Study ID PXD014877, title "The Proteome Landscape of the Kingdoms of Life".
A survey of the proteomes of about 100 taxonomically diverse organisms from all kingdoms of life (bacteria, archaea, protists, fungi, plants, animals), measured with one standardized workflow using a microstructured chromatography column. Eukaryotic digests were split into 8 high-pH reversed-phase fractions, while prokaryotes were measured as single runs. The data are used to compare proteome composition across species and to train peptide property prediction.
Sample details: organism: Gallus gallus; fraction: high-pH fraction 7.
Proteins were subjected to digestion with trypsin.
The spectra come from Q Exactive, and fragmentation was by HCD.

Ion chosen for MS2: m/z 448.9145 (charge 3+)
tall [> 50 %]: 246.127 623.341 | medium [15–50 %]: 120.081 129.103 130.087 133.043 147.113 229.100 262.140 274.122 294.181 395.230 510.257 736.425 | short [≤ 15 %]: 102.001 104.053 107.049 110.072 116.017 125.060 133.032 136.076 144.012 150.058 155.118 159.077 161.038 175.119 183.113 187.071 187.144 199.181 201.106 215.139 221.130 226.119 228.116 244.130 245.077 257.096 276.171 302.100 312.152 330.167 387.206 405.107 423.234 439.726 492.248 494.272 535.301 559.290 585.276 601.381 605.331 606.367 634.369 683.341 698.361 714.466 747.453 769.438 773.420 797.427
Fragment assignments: 133.043 is C(cam) immonium; 175.119 is y1; 246.127 is a2; 274.122 is b2; 492.248 is b8-NH3^2+; 601.381 is y5; 714.466 is y6
Putative peptide: IC[+57.0215]DELIAK[+57.0215]LGR (confidence 35%); else none of these (confidence 65%)
Precursor neutral mass: 1343.722 Da